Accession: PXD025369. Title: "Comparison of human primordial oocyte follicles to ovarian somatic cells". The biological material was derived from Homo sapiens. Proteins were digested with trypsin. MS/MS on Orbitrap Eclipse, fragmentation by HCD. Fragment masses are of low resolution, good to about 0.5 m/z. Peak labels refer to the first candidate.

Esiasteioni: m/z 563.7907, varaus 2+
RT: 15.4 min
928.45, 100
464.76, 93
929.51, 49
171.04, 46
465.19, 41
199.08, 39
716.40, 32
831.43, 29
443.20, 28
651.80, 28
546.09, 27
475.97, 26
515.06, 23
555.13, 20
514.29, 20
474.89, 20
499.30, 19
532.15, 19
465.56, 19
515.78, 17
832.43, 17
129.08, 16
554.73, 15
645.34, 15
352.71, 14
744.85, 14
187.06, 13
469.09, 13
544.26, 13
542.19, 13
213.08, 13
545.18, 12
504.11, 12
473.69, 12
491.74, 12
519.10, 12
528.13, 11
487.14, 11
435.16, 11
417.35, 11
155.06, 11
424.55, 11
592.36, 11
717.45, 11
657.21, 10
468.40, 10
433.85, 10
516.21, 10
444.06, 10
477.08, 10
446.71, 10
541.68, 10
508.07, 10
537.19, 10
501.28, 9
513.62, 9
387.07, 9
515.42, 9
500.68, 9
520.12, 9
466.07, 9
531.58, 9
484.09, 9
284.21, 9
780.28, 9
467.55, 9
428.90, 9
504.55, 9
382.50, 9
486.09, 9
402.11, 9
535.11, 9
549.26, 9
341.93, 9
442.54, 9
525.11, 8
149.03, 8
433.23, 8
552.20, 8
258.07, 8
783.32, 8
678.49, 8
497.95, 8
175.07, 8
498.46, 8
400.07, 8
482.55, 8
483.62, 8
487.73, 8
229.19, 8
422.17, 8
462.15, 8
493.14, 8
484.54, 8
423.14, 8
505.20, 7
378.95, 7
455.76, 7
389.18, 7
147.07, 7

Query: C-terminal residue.
K, lysine.

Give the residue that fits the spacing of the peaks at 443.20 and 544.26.
Between the peaks lies a gap of 101.06, matching threonine (T), for which the residue mass is 101.05.

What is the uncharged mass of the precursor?
1125.567 Da. Working: subtract the proton mass 1.00728 from the m/z, then multiply by 2.

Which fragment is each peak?
| m/z | ion |
|---|---|
| 147.07 | y1 |
| 443.20 | y4 |
| 544.26 | y5 |
| 645.34 | y6 |
| 716.40 | y7 |
| 831.43 | y8 |
| 928.45 | y9 |
| 464.76 | y9^2 |
| 199.08 | b2 |
| 129.08 | y1-H2O |
| 455.76 | y9-H2O^2 |
| 171.04 | a2 |
| 554.73 | precursor-H2O^2 |
| 444.06 | y4 isotope |
| 717.45 | y7 isotope |
| 832.43 | y8 isotope |
| 929.51 | y9 isotope |

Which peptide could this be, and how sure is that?
PTPDATTPQAK
ID confidence: confident, 99%

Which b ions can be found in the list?
b2.

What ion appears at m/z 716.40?
The peak at m/z 716.40 is y7: the last 7 residues (ATTPQAK), charge 1+.

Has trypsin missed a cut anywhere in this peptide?
Missed cleavages: none.

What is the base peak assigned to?
At m/z 928.45: y9, corresponding to the last 9 residues (PDATTPQAK), charge 1+.